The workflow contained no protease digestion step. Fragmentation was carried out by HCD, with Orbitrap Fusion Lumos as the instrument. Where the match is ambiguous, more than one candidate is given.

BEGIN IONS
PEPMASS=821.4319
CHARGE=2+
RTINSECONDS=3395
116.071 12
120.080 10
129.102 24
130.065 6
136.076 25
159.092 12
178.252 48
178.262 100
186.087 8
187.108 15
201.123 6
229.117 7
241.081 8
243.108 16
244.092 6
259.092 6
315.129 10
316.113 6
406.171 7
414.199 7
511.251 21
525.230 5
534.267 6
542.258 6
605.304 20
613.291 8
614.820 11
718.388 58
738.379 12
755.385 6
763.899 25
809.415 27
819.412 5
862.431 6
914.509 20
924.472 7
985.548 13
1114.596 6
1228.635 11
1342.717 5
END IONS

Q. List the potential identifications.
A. NGAYKAIPVAQDLNAP
Assignment confidence: high, 99%
Alternatives: nothing close

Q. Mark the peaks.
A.
116.071	y1
136.076	Imm-Y
186.087	int. NA
187.108	y2
201.123	int. DL-CO
229.117	int. DL
243.108	b3
244.092	int. QD
315.129	int. AQD
406.171	b4
414.199	int. VAQD
511.251	y5-H2O
534.267	b5
605.304	b6
614.820	b12²⁺
718.388	b7
755.385	b15-NH3²⁺
763.899	b15²⁺
809.415	y8-H2O
914.509	b9
924.472	y9
985.548	b10
1228.635	b12